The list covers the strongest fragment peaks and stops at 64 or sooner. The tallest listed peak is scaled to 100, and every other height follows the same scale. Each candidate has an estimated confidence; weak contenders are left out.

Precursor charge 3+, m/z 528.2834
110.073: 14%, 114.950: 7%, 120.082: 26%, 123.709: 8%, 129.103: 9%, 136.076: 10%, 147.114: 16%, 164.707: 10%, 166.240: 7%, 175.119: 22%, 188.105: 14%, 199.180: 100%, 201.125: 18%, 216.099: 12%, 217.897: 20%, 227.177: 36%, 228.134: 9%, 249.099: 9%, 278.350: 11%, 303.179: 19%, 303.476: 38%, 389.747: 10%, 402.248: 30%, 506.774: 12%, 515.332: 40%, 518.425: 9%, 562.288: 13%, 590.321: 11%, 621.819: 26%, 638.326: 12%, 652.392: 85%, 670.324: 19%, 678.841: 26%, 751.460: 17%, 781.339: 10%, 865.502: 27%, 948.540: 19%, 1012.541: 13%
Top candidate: LLNTEM(ox)NVHLVQR
Match probability: 0.99
Chemical formula: C67H115N21O21S
Intensity explained: 70%
Bonds covered: 10 of 12
Observed mass: 1581.828 Da
Assignments:
110.073: H immonium
175.119: y1
188.105: internal NT-CO
199.180: a2
216.099: internal NT
227.177: b2
228.134: internal LN
303.179: y2
402.248: y3
506.774: y8^2+
515.332: y4
562.288: y9-H2O^2+
621.819: y10^2+
652.392: y5
670.324: y11-NH3^2+
678.841: y11^2+
751.460: y6
865.502: y7
948.540: y8-CH4SO
1012.541: y8

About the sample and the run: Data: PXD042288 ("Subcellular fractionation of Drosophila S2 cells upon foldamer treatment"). Sample origin: Drosophila melanogaster. Experimental condition: material: cultured cells; medium: Schneider's Drosophila medium; time: 48 h. The proteins had been digested by trypsin. Spectra from Q Exactive HF, fragmentation method HCD.